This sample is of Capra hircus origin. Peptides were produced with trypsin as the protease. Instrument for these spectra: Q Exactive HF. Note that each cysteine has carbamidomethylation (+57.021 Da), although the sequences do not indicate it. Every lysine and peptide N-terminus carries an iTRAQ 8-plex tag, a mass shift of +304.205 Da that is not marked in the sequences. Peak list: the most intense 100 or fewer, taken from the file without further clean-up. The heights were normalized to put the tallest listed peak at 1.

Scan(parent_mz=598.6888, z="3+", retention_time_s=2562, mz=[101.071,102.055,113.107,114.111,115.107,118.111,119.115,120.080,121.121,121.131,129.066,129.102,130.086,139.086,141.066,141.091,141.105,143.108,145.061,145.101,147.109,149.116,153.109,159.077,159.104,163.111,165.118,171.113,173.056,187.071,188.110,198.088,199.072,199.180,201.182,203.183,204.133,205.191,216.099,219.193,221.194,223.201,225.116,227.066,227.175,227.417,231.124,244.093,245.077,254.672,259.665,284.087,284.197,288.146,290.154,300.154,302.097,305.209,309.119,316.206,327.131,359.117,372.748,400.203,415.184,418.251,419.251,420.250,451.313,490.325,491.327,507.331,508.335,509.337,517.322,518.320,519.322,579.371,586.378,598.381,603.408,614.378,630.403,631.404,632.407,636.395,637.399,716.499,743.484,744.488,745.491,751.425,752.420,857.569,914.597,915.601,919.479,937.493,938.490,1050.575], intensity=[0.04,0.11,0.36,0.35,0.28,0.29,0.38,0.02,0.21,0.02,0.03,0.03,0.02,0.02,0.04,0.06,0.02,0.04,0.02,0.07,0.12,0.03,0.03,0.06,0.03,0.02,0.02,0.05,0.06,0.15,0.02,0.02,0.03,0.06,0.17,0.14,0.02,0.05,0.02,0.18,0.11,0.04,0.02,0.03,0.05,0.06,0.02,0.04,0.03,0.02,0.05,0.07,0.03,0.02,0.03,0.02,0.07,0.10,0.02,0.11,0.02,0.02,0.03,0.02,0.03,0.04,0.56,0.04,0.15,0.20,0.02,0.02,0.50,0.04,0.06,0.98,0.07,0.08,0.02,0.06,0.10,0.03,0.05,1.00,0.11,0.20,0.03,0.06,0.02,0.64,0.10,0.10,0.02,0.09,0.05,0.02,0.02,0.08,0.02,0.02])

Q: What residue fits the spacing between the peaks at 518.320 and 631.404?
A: The difference is 113.084, which corresponds to leucine or isoleucine (L/I), residue mass 113.084.

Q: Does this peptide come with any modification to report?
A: No.

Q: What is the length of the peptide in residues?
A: Its length is 12 residues.

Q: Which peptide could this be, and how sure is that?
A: NVLLLGEDGAGK (99%)

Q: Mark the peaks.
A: 631.404 = b3 | 518.320 = b2 | 744.488 = b4 | 419.251 = b1 | 508.335 = y2 | 119.115 = reporter | 113.107 = reporter | 114.111 = reporter | 118.111 = reporter | 115.107 = reporter | 121.121 = reporter | 490.325 = a2 | 636.395 = y4 | 451.313 = y1 | 187.071 = internal GE | 632.407 = b3 M+1 | 102.055 = E immonium | 745.491 = b4 M+1 | 751.425 = y5 | 305.209 = tag ion | 603.408 = a3 | 857.569 = b5 | 579.371 = y3 | 937.493 = y7 | 302.097 = internal GED | 519.322 = b2 M+1 | 284.087 = internal GED-H2O | 159.077 = internal GE-CO | 173.056 = internal DG | 199.180 = internal LL-CO | 227.175 = internal LL | 171.113 = internal LG | 914.597 = b6 | 509.337 = y2 M+1 | 244.093 = internal DGA | 101.071 = internal GA-CO | 129.066 = internal GA | 245.077 = internal ED | 614.378 = b3-NH3 | 227.066 = internal ED-H2O | 637.399 = y4 M+1 | 284.197 = internal LLG | 300.154 = internal LGE | 919.479 = y7-H2O | 491.327 = a2 M+1 | 359.117 = internal GEDG | 145.061 = internal DG-CO | 915.601 = b6 M+1 | 1050.575 = y8 | 254.672 = y2^2 | 938.490 = y7 M+1